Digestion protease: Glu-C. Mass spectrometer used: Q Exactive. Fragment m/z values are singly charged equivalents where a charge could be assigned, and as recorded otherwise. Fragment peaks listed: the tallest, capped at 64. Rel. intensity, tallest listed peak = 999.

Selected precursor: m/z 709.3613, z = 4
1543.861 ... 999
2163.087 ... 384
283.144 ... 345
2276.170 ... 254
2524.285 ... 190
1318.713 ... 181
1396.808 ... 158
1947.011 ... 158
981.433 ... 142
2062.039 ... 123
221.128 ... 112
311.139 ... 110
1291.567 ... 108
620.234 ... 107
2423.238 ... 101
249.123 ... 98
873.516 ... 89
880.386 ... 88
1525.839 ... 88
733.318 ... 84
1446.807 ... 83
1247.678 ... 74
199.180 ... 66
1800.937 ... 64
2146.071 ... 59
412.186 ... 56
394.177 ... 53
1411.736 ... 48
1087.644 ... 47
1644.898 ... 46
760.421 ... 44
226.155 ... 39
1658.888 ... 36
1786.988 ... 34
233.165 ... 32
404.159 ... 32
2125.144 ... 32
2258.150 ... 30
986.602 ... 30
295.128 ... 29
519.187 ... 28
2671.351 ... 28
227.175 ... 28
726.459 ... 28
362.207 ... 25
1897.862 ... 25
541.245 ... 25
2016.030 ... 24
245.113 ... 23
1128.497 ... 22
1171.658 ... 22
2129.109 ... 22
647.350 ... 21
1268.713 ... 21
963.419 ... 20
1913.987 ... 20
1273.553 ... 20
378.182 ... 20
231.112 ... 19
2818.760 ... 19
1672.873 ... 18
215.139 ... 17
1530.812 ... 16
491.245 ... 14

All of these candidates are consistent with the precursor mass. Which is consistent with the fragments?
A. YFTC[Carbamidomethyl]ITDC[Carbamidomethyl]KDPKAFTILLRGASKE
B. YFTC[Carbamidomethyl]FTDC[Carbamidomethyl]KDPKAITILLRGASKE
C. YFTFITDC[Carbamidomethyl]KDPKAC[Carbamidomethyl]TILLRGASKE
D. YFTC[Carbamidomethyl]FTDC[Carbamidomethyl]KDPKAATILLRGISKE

YFTFITDC[Carbamidomethyl]KDPKAC[Carbamidomethyl]TILLRGASKE, labeled C. In terms of matched b and y ions, the counts are 11 for A, 11 for B, 21 for C and 6 for D.

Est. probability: 99%
Peak annotations: 199.18 -> int IL-CO, 215.14 -> int IT, 221.13 -> int FT-CO, 226.16 -> int PK, 227.18 -> int IL, 231.11 -> int FT-H2O, 249.12 -> int FT, 283.14 -> a2, 311.14 -> b2, 362.21 -> int TFI, 394.18 -> b3-H2O, 404.16 -> int DC[Carbamidomethyl]K, 412.19 -> b3, 491.25 -> y5, 519.19 -> int DC[Carbamidomethyl]KD, 541.25 -> b4-H2O, 647.35 -> y6, 873.52 -> y8, 986.60 -> y9, 1087.64 -> y10, 1247.68 -> y11, 1273.55 -> b10-H2O, 1291.57 -> b10, 1318.71 -> y12, 1446.81 -> y13, 1525.84 -> y14-H2O, 1543.86 -> y14, 1658.89 -> y15, 1786.99 -> y16, 1947.01 -> y17, 2062.04 -> y18, 2146.07 -> y19-NH3, 2163.09 -> y19, 2258.15 -> y20-H2O, 2276.17 -> y20, 2423.24 -> y21, 2524.29 -> y22, 2671.35 -> y23